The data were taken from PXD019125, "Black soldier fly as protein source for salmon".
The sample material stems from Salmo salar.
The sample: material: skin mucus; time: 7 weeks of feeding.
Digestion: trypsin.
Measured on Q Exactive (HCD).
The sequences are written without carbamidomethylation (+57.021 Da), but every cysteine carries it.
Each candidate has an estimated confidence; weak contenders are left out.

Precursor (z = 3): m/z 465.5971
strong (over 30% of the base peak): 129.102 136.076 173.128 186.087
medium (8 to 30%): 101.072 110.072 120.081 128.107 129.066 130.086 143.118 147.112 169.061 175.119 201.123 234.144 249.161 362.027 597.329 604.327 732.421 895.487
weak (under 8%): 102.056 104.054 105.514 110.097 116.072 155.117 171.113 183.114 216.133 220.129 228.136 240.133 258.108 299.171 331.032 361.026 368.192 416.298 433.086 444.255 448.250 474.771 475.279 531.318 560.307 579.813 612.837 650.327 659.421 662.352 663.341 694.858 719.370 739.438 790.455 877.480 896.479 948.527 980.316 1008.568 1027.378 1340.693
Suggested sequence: TVGQLYKEQLSK as its M+1 isotope 90%; else AVYLGTMKDKIR 5%
Another sequence also explains some of the peaks.
Modifications: none
Monoisotopic mass: 1392.7613 Da
Intensity explained: 66%
Cleavages seen: 8 of 11
Annotation under the best match: 173.128 (a2+); 129.102 (y1-H2O+); 136.076 (imm Y); 186.087 (int. GQ); 101.072 (imm Q); 147.112 (y1+); 895.487 (y7+); 234.144 (y2+); 732.421 (y6+); 130.086 (y1-NH3+); 597.329 (y10++); 604.327 (y5+); 201.123 (b2+); 1008.568 (y8+); 299.171 (int. GQL); 475.279 (y4+); 560.307 (y9-NH3++); 240.133 (b3-H2O+); 448.250 (y7++); 662.352 (b6+); 258.108 (int. EQ); 216.133 (y2-H2O+); 877.480 (y7-H2O+); 102.056 (imm E); 790.455 (b7+); 183.114 (b2-H2O+); 368.192 (b4-H2O+)